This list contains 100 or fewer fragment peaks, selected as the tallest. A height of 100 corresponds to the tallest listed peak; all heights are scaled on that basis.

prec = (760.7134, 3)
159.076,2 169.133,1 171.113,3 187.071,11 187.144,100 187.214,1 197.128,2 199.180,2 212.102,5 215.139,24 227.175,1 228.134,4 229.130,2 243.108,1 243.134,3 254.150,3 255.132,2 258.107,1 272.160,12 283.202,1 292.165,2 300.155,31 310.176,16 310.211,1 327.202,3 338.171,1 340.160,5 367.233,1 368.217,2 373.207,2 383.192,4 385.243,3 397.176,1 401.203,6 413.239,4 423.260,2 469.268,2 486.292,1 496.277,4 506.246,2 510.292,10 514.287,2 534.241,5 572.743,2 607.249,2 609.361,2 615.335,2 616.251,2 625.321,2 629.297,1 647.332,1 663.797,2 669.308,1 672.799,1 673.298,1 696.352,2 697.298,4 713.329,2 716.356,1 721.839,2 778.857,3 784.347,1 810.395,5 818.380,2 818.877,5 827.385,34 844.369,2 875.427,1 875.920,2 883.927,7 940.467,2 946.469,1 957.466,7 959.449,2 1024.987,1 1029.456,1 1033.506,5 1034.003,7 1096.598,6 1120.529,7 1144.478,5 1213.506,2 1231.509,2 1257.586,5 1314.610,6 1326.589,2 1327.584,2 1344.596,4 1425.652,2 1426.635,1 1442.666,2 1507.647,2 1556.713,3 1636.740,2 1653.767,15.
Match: TLGELLPNQGHYFNADSLYK, confident
Modified residues: none
Bonds covered: 17 of 19
Source protein: Aminotransferase, class V (SPO1916, Q5LS54)
Position in protein: 236-255
Taxon: Ruegeria pomeroyi
Stretches of unproven order: T1-L2, Y19-K20
Labelled peaks: internal GE-CO = 159.076; internal LG = 171.113; internal GE = 187.071; a2+ = 187.144; b2-H2O+ = 197.128; internal LL-CO = 199.180; internal PN = 212.102; b2+ = 215.139; internal LL = 227.175; internal NQ = 243.108; internal EL = 243.134; b3-H2O+ = 254.150; b3+ = 272.160; y2-H2O+ = 292.165; internal LGE = 300.155; y2+ = 310.176; internal PNQ = 340.160; a4+ = 373.207; b4-H2O+ = 383.192; b4+ = 401.203; internal LGEL = 413.239; y3+ = 423.260; a5+ = 486.292; b5-H2O+ = 496.277; y4+ = 510.292; b5+ = 514.287; internal PNQGH = 534.241; b6-H2O+ = 609.361; y5+ = 625.321; y10++ = 629.297; y6+ = 696.352; y12-NH3++ = 713.329; y12++ = 721.839; y13++ = 778.857; y7+ = 810.395; y14-H2O++ = 818.380; y14-NH3++ = 818.877; y14++ = 827.385; y15++ = 883.927; y16++ = 940.467; y8+ = 957.466; y18-NH3++ = 1024.987; y18++ = 1033.506; y18++ isotope = 1034.003; y9+ = 1120.529; y10+ = 1257.586; y11+ = 1314.610; y12-NH3+ = 1425.652; y12+ = 1442.666; y13+ = 1556.713; y14-NH3+ = 1636.740; y14+ = 1653.767

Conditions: The study's record names Alteromonas macleodii and Ruegeria pomeroyi DSS-3. The sample: strain: DSS-3; material: cells; medium: acetate. The enzyme used for digestion was trypsin. Note that the instrument was Orbitrap Fusion.